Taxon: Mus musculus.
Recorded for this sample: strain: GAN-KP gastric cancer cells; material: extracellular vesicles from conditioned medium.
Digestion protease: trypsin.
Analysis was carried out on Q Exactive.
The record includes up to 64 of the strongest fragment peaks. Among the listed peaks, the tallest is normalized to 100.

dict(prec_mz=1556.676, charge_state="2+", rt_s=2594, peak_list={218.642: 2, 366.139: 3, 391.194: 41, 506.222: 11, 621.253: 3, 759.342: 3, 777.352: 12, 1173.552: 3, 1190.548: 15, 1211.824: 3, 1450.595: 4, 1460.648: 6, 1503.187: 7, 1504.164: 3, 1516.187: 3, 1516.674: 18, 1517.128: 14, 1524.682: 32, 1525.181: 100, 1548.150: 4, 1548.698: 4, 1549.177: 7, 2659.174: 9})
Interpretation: TNTNVNC[+57.0215]PIEC[+57.0215]FM[+15.9949]PLDVQADRDDSRE - 60% or none of these - 40%
Measured neutral mass: 3111.337 Da
Interpreted peaks:
- y3, 391.194
- y4, 506.222
- y5, 621.253
- y6-H2O, 759.342
- y6, 777.352
- y10, 1190.548
- b12, 1450.595
- parent-CH4SO^2, 1524.682
- parent-CH4SO^2 13C, 1525.181
- parent-NH3^2, 1548.150